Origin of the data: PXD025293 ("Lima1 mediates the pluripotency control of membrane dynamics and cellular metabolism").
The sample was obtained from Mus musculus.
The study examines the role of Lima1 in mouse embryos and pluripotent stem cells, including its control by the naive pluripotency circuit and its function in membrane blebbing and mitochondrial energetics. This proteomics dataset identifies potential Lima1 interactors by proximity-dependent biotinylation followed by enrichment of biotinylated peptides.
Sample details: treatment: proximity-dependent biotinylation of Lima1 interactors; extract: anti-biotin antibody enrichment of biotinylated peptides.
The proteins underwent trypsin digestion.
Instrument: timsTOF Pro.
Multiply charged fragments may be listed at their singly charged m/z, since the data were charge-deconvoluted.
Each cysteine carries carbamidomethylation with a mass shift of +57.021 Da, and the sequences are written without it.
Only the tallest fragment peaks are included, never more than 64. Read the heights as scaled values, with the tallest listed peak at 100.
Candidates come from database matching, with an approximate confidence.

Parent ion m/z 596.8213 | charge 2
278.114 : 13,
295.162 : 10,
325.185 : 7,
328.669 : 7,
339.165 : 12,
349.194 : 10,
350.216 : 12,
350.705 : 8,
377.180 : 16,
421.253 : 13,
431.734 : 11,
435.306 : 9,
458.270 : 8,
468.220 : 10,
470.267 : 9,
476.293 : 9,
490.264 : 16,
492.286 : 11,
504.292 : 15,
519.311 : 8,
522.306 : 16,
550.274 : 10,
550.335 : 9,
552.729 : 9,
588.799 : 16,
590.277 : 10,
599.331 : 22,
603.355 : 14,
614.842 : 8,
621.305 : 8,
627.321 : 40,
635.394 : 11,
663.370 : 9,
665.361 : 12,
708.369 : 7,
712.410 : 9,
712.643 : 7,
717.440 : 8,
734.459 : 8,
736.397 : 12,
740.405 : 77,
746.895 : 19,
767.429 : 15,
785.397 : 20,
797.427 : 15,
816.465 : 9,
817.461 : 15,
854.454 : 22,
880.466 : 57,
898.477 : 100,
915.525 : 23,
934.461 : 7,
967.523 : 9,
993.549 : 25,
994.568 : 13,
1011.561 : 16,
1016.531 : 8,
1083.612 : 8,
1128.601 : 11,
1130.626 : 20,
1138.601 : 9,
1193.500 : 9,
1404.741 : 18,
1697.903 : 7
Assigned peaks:
ion	m/z
b3	278.114
y2	295.162
int(VLH)	350.216
b4	377.180
int(LHIG)	421.253
y8 2+	458.270
b5	490.264
a6	599.331
b6	627.321
a7	712.410
b7	740.405
b8	797.427
y7	816.465
b9-H2O	880.466
b9	898.477
y8	915.525
b10-H2O	993.549
b10	1011.561
Putative peptide: GGYVLHIGTIY, 99%
Calculated monoisotopic mass: 1191.6288 Da
Precursor error: -0.6 ppm
Source protein: Alanine--tRNA ligase, cytoplasmic (Aars1, Q8BGQ7)
Taxon: Mus musculus
Peptide ends: one end was not made by the enzyme
Residues the ladder does not order: G1-Y3